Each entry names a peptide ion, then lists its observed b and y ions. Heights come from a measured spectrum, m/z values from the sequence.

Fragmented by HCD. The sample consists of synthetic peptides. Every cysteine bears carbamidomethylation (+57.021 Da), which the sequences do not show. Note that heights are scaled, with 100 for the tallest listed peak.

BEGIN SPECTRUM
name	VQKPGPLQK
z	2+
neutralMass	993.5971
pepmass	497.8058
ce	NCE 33
    639.382 <100> [y6]
    767.477 <40> [y7]
    228.134 <26> [b2]
    147.113 <11> [y1]
    542.330 <11> [y5]
    485.308 <7> [y4]
    384.242 <6> [y7^2]
    275.171 <4> [y2]
    320.195 <3> [y6^2]
    895.536 <3> [y8]
END SPECTRUM

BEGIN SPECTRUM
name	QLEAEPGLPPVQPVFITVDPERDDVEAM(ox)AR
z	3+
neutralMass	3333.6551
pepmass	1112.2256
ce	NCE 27
    1249.123 <100> [y22^2]
    1382.702 <68> [y25^2]
    838.430 <37> [b8]
    571.272 <33> [b5]
    1304.590 <16> [y11]
    371.193 <15> [b3]
    242.150 <11> [b2]
    442.230 <10> [b4]
    1200.597 <7> [y21^2]
    652.799 <6> [y11^2]
    1038.507 <6> [y18^2]
    464.229 <4> [y4]
    692.340 <4> [y6]
    725.346 <4> [b7]
    1334.176 <4> [y24^2]
    1447.224 <4> [y26^2]
    807.367 <2> [y7]
    175.119 <1> [y1]
    1102.536 <1> [y19^2]
END SPECTRUM

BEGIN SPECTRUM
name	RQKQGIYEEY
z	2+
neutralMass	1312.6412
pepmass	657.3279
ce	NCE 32
    711.426 <100> [b6]
    182.081 <82> [y1]
    874.489 <69> [b7]
    1003.532 <69> [b8]
    566.791 <53> [b9^2]
    598.342 <43> [b5]
    502.270 <37> [b8^2]
    541.320 <35> [b4]
    413.262 <29> [b3]
    1132.575 <24> [b9]
    285.167 <22> [b2]
    311.124 <22> [y2]
    437.748 <10> [b7^2]
    440.166 <6> [y3]
    603.230 <6> [y4]
END SPECTRUM

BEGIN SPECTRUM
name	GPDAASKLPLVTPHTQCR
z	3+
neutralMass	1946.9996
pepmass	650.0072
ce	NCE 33
    798.368 <100> [y6]
    399.687 <52> [y6^2]
    899.415 <39> [y7]
    1208.620 <39> [y10]
    604.814 <33> [y10^2]
    270.108 <32> [b3]
    564.256 <31> [y4]
    740.394 <22> [b8]
    351.161 <21> [y5^2]
    701.315 <20> [y5]
    950.531 <16> [b10]
    998.484 <16> [y8]
    341.146 <14> [b4]
    412.183 <12> [b5]
    155.081 <10> [b2]
    175.119 <9> [y1]
    661.356 <9> [y11^2]
    450.211 <8> [y7^2]
    804.438 <8> [y14^2]
    1049.599 <8> [b11]
    768.919 <7> [y13^2]
    1150.647 <7> [b12]
    463.208 <6> [y3]
    1111.568 <6> [y9]
    419.227 <5> [b9^2]
    627.310 <5> [b7]
    725.403 <5> [y12^2]
    897.470 <5> [y16^2]
    499.745 <4> [y8^2]
    499.215 <3> [b6]
    837.446 <3> [b9]
    839.956 <2> [y15^2]
    1321.704 <2> [y11]
END SPECTRUM

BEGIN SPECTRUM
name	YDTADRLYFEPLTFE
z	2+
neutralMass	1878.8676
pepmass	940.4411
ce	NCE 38
    1274.569 <100> [b10]
    295.129 <66> [y2]
    998.458 <31> [b8]
    1145.526 <28> [b9]
    722.310 <26> [b6]
    148.060 <23> [y1]
    279.098 <18> [b2]
    835.394 <18> [b7]
    606.313 <15> [y5]
    396.177 <9> [y3]
    1484.706 <7> [b12]
    380.145 <4> [b3]
    1314.673 <4> [y10]
    499.733 <3> [b8^2]
END SPECTRUM

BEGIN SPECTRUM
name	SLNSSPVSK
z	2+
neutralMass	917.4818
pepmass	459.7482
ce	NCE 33
    718.373 <100> [y7]
    430.266 <82> [y4]
    604.330 <39> [y6]
    234.145 <38> [y2]
    201.123 <33> [b2]
    517.298 <24> [y5]
    147.113 <23> [y1]
    315.166 <6> [b3]
    333.213 <4> [y3]
END SPECTRUM

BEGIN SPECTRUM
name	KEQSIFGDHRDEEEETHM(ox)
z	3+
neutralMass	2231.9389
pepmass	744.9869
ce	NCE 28
    664.762 <100> [y10^2]
    905.436 <43> [b8]
    915.400 <21> [b15^2]
    824.321 <20> [y13^2]
    965.924 <20> [b16^2]
    1052.929 <16> [y17^2]
    924.379 <15> [y15^2]
    166.053 <14> [y1]
    303.112 <13> [y2]
    988.408 <13> [y16^2]
    404.160 <11> [y3]
    1034.454 <9> [b17^2]
    750.786 <8> [y12^2]
    880.863 <6> [y14^2]
    586.320 <5> [b5]
    258.145 <4> [b2]
    657.315 <4> [b11^2]
    850.879 <4> [b14^2]
    386.203 <3> [b3]
    473.235 <2> [b4]
    533.202 <2> [y4]
    721.837 <2> [b12^2]
    791.288 <2> [y6]
END SPECTRUM

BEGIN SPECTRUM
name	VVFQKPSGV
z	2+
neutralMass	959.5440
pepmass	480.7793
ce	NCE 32
    762.414 <100> [y7]
    487.287 <80> [y5]
    359.193 <74> [y4]
    199.144 <57> [b2]
    615.346 <26> [y6]
    381.711 <20> [y7^2]
    861.483 <15> [y8]
    118.086 <5> [y1]
    262.140 <5> [y3]
    175.108 <4> [y2]
    346.213 <2> [b3]
    431.245 <2> [y8^2]
END SPECTRUM

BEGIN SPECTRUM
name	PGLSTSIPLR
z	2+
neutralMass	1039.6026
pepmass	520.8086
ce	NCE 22
    773.452 <100> [y7]
    385.256 <66> [y3]
    268.166 <65> [b3]
    686.420 <54> [y6]
    585.372 <53> [y5]
    155.081 <51> [b2]
    943.557 <48> [y9]
    886.536 <34> [y8]
    355.198 <31> [b4]
    656.361 <24> [b7]
    498.340 <21> [y4]
    456.245 <14> [b5]
    543.277 <11> [b6]
    175.119 <9> [y1]
    443.771 <4> [y8^2]
    866.498 <4> [b9]
    753.414 <1> [b8]
END SPECTRUM

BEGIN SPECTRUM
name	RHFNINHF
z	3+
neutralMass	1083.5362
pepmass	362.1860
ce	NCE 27
    294.167 <100> [b2]
    166.086 <78> [y1]
    278.143 <40> [b4^2]
    782.406 <34> [b6]
    147.587 <28> [b2^2]
    417.188 <28> [y3]
    644.315 <25> [y5]
    303.145 <24> [y2]
    555.279 <23> [b4]
    441.236 <17> [b3]
    221.121 <13> [b3^2]
    668.363 <13> [b5]
    334.685 <11> [b5^2]
    391.706 <10> [b6^2]
    530.272 <10> [y4]
    460.236 <5> [b7^2]
END SPECTRUM

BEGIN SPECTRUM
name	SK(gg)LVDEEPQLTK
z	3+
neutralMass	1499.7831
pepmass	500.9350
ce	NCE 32
    586.356 <100> [y5]
    293.682 <36> [y5^2]
    443.261 <25> [b3]
    786.399 <19> [b6]
    361.245 <18> [y3]
    147.113 <14> [y1]
    330.177 <13> [b2]
    248.160 <12> [y2]
    542.330 <12> [b4]
    657.357 <12> [b5]
    959.468 <10> [y8]
    715.398 <9> [y6]
    489.303 <7> [y4]
    844.441 <5> [y7]
    915.442 <4> [b7]
    329.182 <2> [b5^2]
END SPECTRUM

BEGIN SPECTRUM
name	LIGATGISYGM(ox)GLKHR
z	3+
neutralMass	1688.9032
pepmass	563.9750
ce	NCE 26
    732.375 <100> [y14^2]
    668.346 <17> [y12^2]
    227.175 <11> [b2]
    617.822 <8> [y11^2]
    788.917 <8> [y15^2]
    703.864 <6> [y13^2]
    532.769 <5> [y9^2]
    284.197 <4> [b3]
    1064.531 <4> [y9]
    312.178 <3> [y2]
    175.119 <2> [y1]
    589.311 <2> [y10^2]
    814.435 <2> [y7]
    355.234 <1> [b4]
    440.273 <1> [y3]
    757.414 <1> [y6]
    977.499 <1> [y8]
END SPECTRUM